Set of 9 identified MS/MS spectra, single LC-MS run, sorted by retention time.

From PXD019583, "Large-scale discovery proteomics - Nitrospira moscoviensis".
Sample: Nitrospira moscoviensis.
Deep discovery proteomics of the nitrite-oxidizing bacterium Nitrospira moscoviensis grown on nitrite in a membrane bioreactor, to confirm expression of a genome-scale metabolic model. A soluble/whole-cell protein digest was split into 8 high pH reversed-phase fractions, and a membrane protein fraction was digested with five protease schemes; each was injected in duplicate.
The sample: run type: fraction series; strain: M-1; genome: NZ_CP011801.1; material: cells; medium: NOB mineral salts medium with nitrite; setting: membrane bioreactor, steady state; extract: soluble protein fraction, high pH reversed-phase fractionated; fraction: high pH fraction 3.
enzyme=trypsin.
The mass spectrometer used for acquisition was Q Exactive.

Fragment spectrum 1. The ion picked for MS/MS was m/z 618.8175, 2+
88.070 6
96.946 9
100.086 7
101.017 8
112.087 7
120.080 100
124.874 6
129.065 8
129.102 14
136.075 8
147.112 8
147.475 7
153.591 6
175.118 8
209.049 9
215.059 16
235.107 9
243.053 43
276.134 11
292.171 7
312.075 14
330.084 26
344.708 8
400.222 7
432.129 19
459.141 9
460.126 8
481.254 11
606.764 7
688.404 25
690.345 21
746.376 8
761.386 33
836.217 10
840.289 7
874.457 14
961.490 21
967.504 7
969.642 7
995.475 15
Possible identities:
  AGFSGEGTLNRK (0.90)
Modified residues: none | Calculated mass: 1235.6258 Da | Precursor error: -4.4 ppm | Taxon: Nitrospira moscoviensis | Measured neutral mass: 1235.620 Da
Peak annotations: immonium R-NH3 = 112.087 | immonium F = 120.080 | b2 = 129.065 | y1-H2O = 129.102 | y1 = 147.112 | b3 = 276.134 | y6^2+ = 344.708 | y7-H2O^2+ = 400.222 | y9^2+ = 481.254 | y6 = 688.404 | y8 = 874.457 | y9 = 961.490

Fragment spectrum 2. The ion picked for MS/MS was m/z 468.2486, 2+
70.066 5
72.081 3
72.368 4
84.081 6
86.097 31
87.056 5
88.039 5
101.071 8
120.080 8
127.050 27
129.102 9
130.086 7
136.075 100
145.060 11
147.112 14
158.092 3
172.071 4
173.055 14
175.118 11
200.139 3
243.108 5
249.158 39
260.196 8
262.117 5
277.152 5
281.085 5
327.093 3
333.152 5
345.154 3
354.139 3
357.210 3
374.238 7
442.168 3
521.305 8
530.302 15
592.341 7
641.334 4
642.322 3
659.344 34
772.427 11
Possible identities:
  YLENQLR (0.98)
Modified residues: none | Calculated mass: 934.4872 Da | Precursor error: -4.9 ppm | Taxon: Nitrospira moscoviensis | Measured neutral mass: 934.483 Da
Peak annotations: immonium L/I = 86.097 | immonium N = 87.056 | immonium Q = 101.071 | immonium Y = 136.075 | y1-NH3 = 158.092 | y1 = 175.118 | int. NQ = 243.108 | a2 = 249.158 | b2 = 277.152 | y4 = 530.302 | y5-H2O = 641.334 | y5-NH3 = 642.322 | y5 = 659.344 | y6 = 772.427

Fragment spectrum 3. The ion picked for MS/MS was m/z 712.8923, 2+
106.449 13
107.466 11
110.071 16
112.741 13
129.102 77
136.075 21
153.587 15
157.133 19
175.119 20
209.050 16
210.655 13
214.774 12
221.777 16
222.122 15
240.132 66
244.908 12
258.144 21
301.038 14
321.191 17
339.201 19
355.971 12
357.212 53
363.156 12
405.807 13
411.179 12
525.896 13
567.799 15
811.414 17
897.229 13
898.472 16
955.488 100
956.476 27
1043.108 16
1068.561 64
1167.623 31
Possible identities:
  EKVIGSSLEAHVR (0.90)
Modified residues: none | Calculated mass: 1423.7783 Da | Precursor error: -5.8 ppm | Taxon: Nitrospira moscoviensis | Measured neutral mass: 1423.770 Da
Peak annotations: immonium H = 110.071 | y1 = 175.119 | b2-H2O = 240.132 | b2 = 258.144 | b3-H2O = 339.201 | b3 = 357.212 | b11-NH3^2+ = 567.799 | y8 = 898.472 | y9 = 955.488 | y10 = 1068.561

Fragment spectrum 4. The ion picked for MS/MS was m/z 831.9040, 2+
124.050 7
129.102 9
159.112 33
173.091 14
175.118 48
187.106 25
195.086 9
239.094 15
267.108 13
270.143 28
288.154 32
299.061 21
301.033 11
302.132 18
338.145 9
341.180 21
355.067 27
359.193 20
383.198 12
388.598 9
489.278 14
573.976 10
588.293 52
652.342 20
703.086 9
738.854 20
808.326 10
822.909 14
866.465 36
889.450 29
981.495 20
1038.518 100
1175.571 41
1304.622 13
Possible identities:
  SVTAEHGDTIYTAAAR (0.99)
Modified residues: none | Calculated mass: 1661.8009 Da | Precursor error: -4.5 ppm | Taxon: Nitrospira moscoviensis | Measured neutral mass: 1661.793 Da
Peak annotations: a2 = 159.112 | int. TA = 173.091 | y1 = 175.118 | b2 = 187.106 | int. HG = 195.086 | int. EH = 267.108 | b3-H2O = 270.143 | b3 = 288.154 | int. TAE = 302.132 | int. AEH = 338.145 | b4-H2O = 341.180 | b4 = 359.193 | y5 = 489.278 | y11^2+ = 588.293 | y6 = 652.342 | y14^2+ = 738.854 | p-H2O^2+ = 822.909 | y8 = 866.465 | y9 = 981.495 | y10 = 1038.518 | y11 = 1175.571 | y12 = 1304.622

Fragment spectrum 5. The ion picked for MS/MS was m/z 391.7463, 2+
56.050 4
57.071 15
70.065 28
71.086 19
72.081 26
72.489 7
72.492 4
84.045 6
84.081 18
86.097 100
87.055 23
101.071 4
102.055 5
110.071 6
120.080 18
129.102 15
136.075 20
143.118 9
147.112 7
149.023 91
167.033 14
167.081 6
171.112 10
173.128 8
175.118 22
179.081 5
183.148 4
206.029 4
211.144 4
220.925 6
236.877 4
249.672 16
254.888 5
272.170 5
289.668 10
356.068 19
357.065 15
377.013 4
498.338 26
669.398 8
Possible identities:
  LGNPILR (0.90)
Modified residues: none | Calculated mass: 781.4810 Da | Precursor error: -3.8 ppm | Taxon: Nitrospira moscoviensis | Measured neutral mass: 781.478 Da
Peak annotations: immonium P = 70.065 | immonium L/I = 86.097 | immonium N = 87.055 | a2 = 143.118 | b2 = 171.112 | y1 = 175.118 | y4^2+ = 249.672 | y4 = 498.338 | y6 = 669.398

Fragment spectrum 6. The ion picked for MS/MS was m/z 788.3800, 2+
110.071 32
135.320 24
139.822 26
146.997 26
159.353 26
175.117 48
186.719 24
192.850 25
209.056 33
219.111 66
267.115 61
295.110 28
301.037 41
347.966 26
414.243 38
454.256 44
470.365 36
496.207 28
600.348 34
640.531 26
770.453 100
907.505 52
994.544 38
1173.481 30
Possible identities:
  YMEGTSHGIVSPAAR (0.99)
Modified residues: none | Calculated mass: 1574.7511 Da | Precursor error: -3.6 ppm | Taxon: Nitrospira moscoviensis | Measured neutral mass: 1574.745 Da
Peak annotations: immonium H = 110.071 | y1 = 175.117 | a2 = 267.115 | b2 = 295.110 | y4 = 414.243 | y9^2+ = 454.256 | y6 = 600.348 | y8 = 770.453 | y9 = 907.505 | y10 = 994.544

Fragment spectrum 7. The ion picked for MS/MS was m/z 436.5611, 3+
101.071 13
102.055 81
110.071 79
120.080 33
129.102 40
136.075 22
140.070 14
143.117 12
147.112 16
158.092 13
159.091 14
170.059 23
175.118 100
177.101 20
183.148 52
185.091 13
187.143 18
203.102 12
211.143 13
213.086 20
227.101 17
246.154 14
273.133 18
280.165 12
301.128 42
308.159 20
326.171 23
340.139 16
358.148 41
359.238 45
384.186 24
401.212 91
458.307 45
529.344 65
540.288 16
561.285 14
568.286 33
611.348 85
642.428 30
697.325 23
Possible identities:
  HYGPIEPLPER (0.99)
Modified residues: none | Calculated mass: 1306.6670 Da | Precursor error: -4.2 ppm | Taxon: Nitrospira moscoviensis | Measured neutral mass: 1306.661 Da
Peak annotations: immonium E = 102.055 | immonium H = 110.071 | immonium Y = 136.075 | y1-NH3 = 158.092 | y1 = 175.118 | int. PI-CO = 183.148 | int. PI = 211.143 | int. EP = 227.101 | a2 = 273.133 | b2 = 301.128 | b3-H2O = 340.139 | b3 = 358.148 | y3-NH3 = 384.186 | y3 = 401.212 | a5 = 540.288 | b5 = 568.286 | y5 = 611.348 | b6 = 697.325
Further peaks fit a co-eluting peptide: ETLAVLAR/2 at m/z 436.76, with y2 = 246.154 | y3 = 359.238 | y4 = 458.307 | y5 = 529.344 | y6 = 642.428

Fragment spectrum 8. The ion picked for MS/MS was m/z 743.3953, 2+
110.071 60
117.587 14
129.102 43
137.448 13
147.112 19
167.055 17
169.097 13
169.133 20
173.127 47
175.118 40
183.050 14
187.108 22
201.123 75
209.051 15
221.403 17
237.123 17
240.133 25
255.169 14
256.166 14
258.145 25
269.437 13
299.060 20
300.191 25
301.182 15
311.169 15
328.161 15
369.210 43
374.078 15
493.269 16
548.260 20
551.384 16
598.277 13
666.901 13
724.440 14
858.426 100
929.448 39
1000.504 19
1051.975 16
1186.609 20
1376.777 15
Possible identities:
  SLVSVAAPAAAGQSEK (0.90)
Modified residues: none | Calculated mass: 1484.7835 Da | Precursor error: -5.0 ppm | Taxon: Nitrospira moscoviensis | Measured neutral mass: 1484.776 Da
Peak annotations: y1-H2O = 129.102 | y1 = 147.112 | a2 = 173.127 | b2 = 201.123 | int. AAP = 240.133 | y2-H2O = 258.145 | b3 = 300.191 | int. AAPA = 311.169 | int. AAGQ = 328.161 | b4-H2O = 369.210 | y5 = 548.260 | y9 = 858.426 | y11 = 1000.504 | y13 = 1186.609

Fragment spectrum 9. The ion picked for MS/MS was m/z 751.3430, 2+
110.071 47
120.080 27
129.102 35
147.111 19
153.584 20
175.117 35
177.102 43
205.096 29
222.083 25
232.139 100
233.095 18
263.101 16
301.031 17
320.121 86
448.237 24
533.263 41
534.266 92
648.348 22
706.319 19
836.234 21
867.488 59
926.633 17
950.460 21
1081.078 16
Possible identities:
  GFDMTSGSATVTAEK (0.90)
Modified residues: none | Calculated mass: 1500.6766 Da | Precursor error: -3.4 ppm | Taxon: Nitrospira moscoviensis | Measured neutral mass: 1500.671 Da
Peak annotations: immonium F = 120.080 | y1-H2O = 129.102 | y1 = 147.111 | a2 = 177.102 | b2 = 205.096 | b3 = 320.121 | y4 = 448.237 | y6 = 648.348 | y10 = 950.460